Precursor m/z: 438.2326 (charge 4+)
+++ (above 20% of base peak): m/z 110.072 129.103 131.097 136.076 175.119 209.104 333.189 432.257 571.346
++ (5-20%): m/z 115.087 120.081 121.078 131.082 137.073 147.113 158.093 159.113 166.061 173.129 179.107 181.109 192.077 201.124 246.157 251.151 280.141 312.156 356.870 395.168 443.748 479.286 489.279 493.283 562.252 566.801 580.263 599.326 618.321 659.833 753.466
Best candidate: AHADKLLHVM(ox)EGVSAR
Confidence: 99%
Precursor error: +1.2 ppm
Matched intensity: 54%
Precursor neutral mass: 1748.901 Da
Order not shown by the fragments: A1-H2, K5-H8
Fragment annotation: 110.07 H immonium, 158.09 y1-17, 175.12 y1, 181.11 a2, 209.10 b2, 246.16 y2, 251.15 int LH, 280.14 b3, 333.19 y3, 395.17 b4, 432.26 y4, 443.75 b8^2, 489.28 y5, 493.28 b9^2, 566.80 b10^2, 618.32 y6, 659.83 b12^2

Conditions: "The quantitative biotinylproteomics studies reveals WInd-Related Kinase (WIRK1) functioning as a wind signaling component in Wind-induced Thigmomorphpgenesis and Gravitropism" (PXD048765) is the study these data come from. Species sampled: Arabidopsis thaliana. Conditions of this sample: material: aerial parts; treatment: wind 4 m/s for 5 min; genotype: MKK1-TurboID transgenic. Note that the instrument was Orbitrap Fusion Lumos.